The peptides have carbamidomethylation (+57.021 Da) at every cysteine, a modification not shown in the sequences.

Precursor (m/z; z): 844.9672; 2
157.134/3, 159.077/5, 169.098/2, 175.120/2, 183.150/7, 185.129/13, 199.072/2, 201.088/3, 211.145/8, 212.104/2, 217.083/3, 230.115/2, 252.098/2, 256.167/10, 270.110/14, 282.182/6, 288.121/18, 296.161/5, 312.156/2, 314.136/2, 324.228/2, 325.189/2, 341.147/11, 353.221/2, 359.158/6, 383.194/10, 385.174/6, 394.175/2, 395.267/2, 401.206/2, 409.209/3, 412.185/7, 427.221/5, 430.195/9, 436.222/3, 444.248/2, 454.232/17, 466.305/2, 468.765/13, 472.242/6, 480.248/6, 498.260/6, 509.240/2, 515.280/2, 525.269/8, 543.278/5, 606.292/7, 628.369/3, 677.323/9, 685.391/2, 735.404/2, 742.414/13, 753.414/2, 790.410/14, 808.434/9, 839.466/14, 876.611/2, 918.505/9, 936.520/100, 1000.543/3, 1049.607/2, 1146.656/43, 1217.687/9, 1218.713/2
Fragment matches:
628.369 → y6+
685.391 → y7+ +G
742.414 → y8+ +G
839.466 → y9+ +P
936.520 → y10+ +P
468.765 → y10++
1049.607 → y11+ +L
1146.656 → y12+ +P
1217.687 → y13+ +A
185.129 → b2+ +LA
256.167 → b3+ +A
472.242 → b5+ +SE
543.278 → b6+ +A
753.414 → b8+ +PL
918.505 → y10-H2O+
325.189 → b4-H2O+
454.232 → b5-H2O+
525.269 → b6-H2O+
735.404 → b8-H2O+
157.134 → a2+
444.248 → a5+
159.077 → int. AS
169.098 → int. AP
183.150 → int. PL-CO
199.072 → int. SE-H2O
201.088 → int. EA
211.145 → int. PL
212.104 → int. PGG
217.083 → int. SE
230.115 → int. AAS
270.110 → int. ASE-H2O
282.182 → int. APL
288.121 → int. ASE
359.158 → int. AASE
385.174 → int. SEAP
509.240 → int. PGGPAE
Putative peptide: LAASEAPLPPGGPAEAIK
Reliability: high, 99%
Chemical formula: C76H125N19O24 | Calculated mass: 1687.9145 Da | Intensity explained: 74% | Species: Homo sapiens

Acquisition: Sample organism: Homo sapiens. The fragments were produced by HCD.